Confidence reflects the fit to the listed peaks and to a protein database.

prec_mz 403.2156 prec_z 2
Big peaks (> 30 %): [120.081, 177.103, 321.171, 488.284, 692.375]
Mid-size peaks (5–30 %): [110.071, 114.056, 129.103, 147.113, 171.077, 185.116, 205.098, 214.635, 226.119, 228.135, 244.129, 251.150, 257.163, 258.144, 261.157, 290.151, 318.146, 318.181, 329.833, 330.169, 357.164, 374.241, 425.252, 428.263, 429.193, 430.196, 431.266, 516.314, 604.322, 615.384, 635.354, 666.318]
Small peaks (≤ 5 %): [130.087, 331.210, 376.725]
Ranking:
- (ac)-AGFGGLNK (near certain, 99%)
PTMs: acetylation on the N-terminus
Molecular formula: C36H56N10O11
Calculated mass: 804.4130 Da
Precursor error: +4.5 ppm
Matched intensity: 64%
Backbone bonds with an ion: 7 of 7
Protein match: Synaptic vesicle membrane protein VAT-1 homolog-like (VAT1L, Q9HCJ6)
Position in protein: 48-55
Order not shown by the fragments: none
Labelled peaks:
mz,ion
114.056,b1
120.081,imm(F)
129.103,y1-H2O
130.087,y1-NH3
147.113,y1
171.077,b2
177.103,internal-GF-CO
205.098,internal-GF
228.135,internal-LN
244.129,y2-NH3
261.157,y2
290.151,a3
318.146,b3
318.181,y6++
374.241,y3
431.266,y4
488.284,y5
635.354,y6
692.375,y7

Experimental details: This one is from Homo sapiens. Precursor fragmentation: HCD.